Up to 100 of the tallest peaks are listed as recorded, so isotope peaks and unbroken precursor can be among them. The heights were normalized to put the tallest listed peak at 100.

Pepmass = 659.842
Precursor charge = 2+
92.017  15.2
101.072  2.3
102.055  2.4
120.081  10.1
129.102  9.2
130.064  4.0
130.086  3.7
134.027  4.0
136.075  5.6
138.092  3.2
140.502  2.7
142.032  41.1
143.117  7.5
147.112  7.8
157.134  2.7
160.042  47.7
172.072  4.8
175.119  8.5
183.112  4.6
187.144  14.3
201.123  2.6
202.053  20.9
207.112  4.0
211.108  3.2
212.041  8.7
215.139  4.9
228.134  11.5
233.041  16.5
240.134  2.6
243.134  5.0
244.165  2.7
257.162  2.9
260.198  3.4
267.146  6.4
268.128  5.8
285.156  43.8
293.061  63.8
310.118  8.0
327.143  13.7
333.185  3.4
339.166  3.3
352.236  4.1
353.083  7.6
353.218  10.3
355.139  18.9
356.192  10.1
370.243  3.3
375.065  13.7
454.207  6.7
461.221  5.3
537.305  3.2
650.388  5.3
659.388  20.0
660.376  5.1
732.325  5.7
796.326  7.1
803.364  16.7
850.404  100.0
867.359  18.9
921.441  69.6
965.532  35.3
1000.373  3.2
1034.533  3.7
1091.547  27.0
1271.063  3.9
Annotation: 175.119 y1, 333.185 y3, 850.404 y7, 921.441 y8, 461.221 y8²⁺, 1034.533 y9, 1091.547 y10, 228.134 b2, 285.156 b3, 211.108 b2-NH3, 267.146 b3-H2O, 268.128 b3-NH3, 257.162 a3, 356.192 internal NGIA, 120.081 immonium F
Likeliest peptide: INGIAPD[Carbamidomethyl]TFGTR
Probability correct: 0.70
Close rivals: something unlisted, probability 0.30
Precursor neutral mass: 1317.669 Da

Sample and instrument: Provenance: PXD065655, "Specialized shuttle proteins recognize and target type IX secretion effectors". Derived from Flavobacterium johnsoniae. Experimental condition: strain: CJ1827 (streptomycin-resistant derivative of ATCC 17061); material: cell lysate; medium: Casitone Yeast Extract (CYE); extract: anti-GFP co-immunoprecipitation after DSSO cross-linking. Digested with trypsin. MS used: Q Exactive Plus. Fragment m/z values are singly charged equivalents where a charge could be assigned, and as recorded otherwise.